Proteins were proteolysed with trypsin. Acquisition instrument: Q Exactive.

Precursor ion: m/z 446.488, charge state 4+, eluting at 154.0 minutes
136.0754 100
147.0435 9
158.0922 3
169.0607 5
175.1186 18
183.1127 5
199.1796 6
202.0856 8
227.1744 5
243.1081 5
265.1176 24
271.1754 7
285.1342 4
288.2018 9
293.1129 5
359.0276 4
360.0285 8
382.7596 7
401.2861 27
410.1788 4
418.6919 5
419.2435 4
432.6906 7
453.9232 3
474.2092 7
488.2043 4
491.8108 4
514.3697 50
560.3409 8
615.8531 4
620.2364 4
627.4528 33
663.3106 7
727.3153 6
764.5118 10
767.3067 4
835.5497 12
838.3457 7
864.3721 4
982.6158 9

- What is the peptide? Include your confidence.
  YEGGQEHFAHLLILR [very high, 99%]

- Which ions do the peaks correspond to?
  136.08 → Imm-Y
514.37 → y4
627.45 → y5
401.29 → y3
265.12 → a2
175.12 → y1
835.55 → y7
764.51 → y6
288.20 → y2
982.62 → y8
560.34 → y9^2
382.76 → y6^2
271.18 → y2-NH3
199.18 → internal-LL-CO
227.17 → internal-LL
293.11 → b2
243.11 → internal-GGQ
285.13 → internal-HF
491.81 → y8^2
615.85 → y10-H2O^2
158.09 → y1-NH3

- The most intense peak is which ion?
  The m/z 136.0754 peak is Imm-Y, meaning the immonium ion of tyrosine.

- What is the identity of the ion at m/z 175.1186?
  The ion at m/z 175.1186 is y1, corresponding to the last residue (R), charge 1+.

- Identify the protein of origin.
  Alpha-1-acid glycoprotein (ORM1, F7H7G9, Macaca mulatta), residues 109 to 123 (shared; other genes: 1).

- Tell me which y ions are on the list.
  y1, y2, y3, y4, y5, y6, y7, y8 and y9.